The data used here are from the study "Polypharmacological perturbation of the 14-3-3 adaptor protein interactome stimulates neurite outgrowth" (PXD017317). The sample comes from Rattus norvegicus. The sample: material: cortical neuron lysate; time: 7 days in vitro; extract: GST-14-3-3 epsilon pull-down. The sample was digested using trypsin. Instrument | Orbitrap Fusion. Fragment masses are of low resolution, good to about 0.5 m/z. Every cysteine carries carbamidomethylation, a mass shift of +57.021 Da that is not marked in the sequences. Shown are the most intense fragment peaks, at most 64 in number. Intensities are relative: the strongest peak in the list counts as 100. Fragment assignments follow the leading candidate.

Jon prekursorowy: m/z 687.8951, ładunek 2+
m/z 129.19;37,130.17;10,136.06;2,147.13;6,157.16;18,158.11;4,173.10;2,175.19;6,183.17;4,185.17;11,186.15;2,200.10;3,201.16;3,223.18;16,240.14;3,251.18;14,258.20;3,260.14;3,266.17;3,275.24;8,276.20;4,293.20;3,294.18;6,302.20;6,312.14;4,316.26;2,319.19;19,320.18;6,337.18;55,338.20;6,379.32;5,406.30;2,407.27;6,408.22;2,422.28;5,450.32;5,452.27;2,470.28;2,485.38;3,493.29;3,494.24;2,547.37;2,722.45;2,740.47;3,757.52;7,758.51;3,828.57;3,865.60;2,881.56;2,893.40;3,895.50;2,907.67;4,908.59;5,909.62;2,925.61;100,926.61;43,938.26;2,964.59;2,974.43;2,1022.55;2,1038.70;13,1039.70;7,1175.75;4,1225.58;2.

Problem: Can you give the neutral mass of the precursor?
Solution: 1373.776 Da, i.e. (m/z − 1.00728) × 2.

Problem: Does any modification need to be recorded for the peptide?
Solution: No reportable modification.

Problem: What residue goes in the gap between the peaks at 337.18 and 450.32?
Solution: Spacing 113.14 -> leucine or isoleucine (L/I), residue mass 113.08.

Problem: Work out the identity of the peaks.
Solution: 157.16: y1-H2O | 175.19: y1 | 183.17: b2-NH3 | 200.10: b2 | 319.19: b3-H2O | 337.18: b3 | 379.32: y7++ | 422.28: a4 | 450.32: b4 | 740.47: y7-NH3 | 757.52: y7 | 758.51: y7 13C | 907.67: y9-H2O | 908.59: y9-NH3 | 909.62: y9-NH3 13C | 925.61: y9 | 926.61: y9 13C | 1038.70: y10 | 1039.70: y10 13C | 1175.75: y11

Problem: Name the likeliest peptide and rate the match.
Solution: AQHLPAPITSALR
Confidence in the match: very high, 99%
Other candidates: none

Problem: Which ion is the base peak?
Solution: Identity of m/z 925.61: y9 - the last 9 residues (PAPITSALR), charge 1+.

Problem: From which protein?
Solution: Alpha-tubulin N-acetyltransferase 1 (Atat1, Q6MG11), residues 57 to 69 (other genes whose proteins hold it: 1).